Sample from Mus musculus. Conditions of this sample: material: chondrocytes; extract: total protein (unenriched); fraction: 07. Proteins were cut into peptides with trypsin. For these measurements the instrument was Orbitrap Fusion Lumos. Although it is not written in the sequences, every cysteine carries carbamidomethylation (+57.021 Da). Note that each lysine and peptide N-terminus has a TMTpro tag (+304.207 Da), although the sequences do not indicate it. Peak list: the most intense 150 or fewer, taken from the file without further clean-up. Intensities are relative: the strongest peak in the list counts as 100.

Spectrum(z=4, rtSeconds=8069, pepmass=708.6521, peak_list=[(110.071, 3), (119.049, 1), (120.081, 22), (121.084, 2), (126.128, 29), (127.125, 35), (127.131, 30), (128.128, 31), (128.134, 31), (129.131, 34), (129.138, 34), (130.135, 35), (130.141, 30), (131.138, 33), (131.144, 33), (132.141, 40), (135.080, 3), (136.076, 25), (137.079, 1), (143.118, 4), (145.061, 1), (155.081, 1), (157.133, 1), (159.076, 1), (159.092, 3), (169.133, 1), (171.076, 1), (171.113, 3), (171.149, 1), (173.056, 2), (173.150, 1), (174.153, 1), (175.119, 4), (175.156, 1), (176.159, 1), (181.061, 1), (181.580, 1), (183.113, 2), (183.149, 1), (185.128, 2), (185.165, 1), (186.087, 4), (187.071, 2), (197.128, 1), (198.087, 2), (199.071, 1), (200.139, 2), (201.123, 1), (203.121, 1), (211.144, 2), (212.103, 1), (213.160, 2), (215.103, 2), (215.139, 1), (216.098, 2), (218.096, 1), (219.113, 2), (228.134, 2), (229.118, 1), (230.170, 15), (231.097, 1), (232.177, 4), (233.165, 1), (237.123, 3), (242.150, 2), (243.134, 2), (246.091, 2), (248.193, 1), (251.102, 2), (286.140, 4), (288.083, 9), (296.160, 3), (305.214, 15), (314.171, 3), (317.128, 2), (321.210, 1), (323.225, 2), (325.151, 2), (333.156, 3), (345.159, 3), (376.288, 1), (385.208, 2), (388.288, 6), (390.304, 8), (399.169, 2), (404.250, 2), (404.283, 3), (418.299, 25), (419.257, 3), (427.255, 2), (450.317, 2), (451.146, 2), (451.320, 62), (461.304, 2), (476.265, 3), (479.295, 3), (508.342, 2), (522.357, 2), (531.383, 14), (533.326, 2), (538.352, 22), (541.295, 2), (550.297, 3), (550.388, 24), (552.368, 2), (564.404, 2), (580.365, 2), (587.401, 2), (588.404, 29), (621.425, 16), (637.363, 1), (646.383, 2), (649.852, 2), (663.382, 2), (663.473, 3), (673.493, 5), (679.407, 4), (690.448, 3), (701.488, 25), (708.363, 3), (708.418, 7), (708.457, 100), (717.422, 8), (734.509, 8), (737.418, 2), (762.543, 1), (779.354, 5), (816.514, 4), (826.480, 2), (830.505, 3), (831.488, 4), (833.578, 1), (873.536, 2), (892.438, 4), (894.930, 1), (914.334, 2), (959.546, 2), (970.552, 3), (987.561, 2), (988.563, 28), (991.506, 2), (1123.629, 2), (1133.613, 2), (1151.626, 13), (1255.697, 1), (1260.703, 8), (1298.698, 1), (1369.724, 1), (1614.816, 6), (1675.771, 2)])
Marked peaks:
- 451.32: y1 +K
- 550.39: y2 +V
- 621.43: y3 +A
- 734.51: y4 +L
- 833.58: y5 +V
- 418.30: b1 +I
- 531.38: b2 +I
- 588.40: b3 +G
- 701.49: b4 +I
- 816.51: b5 +N(deam)
- 873.54: b6 +G
- 988.56: b7 +D
- 1151.63: b8 +Y
- 1298.70: b9 +F
- 1369.72: b10 +A
- 1614.82: b12 +NM
- 970.55: b7-18
- 1133.61: b8-18
- 390.30: a1
- 673.49: a4
- 1123.63: a8
- 143.12: IG-28 internal
- 145.06: N(deam)G-28 internal
- 157.13: LA-28 internal
- 159.08: DA-28 internal
- 171.11: IG internal
- 173.06: N(deam)G internal
- 185.13: LA internal
- 185.17: VL-28 internal
- 186.09: AN internal
- 187.07: DA internal
- 201.12: IN(deam)-28 internal
- 213.16: VL internal
- 215.10: VD internal
- 218.10: NM-28 internal
- 219.11: FA internal
- 229.12: IN(deam) internal
- 246.09: NM internal
- 286.14: GIN(deam) internal
- 288.08: N(deam)GD internal
- 314.17: VVD internal
- 317.13: ANM internal
- 333.16: FAN internal
- 345.16: NMV internal
- 385.21: VVDA internal
- 451.15: N(deam)GDY internal
- 120.08: immonium F
- 136.08: immonium Y
- 305.21: tag ion
- 126.13: reporter
- 127.13: reporter
- 127.13: reporter
- 128.13: reporter
- 128.13: reporter
- 129.13: reporter
- 129.14: reporter
- 130.14: reporter
- 130.14: reporter
- 131.14: reporter
- 131.14: reporter
- 132.14: reporter
- 121.08: immonium F 13C
- 137.08: immonium Y 13C
Proposed sequence: IIGIN(deam)GDYFANMVVDAVLAVK
Match probability: 99%
Mods: deamidation on N5; Molecular formula: C118[13C]14H213N25[15N]4O36S; Monoisotopic mass: 2830.5800 Da; Mass error: -0.2 ppm; Source protein: T-complex protein 1 subunit alpha (Tcp1, P11983); Protein positions: 160-180; Species: Mus musculus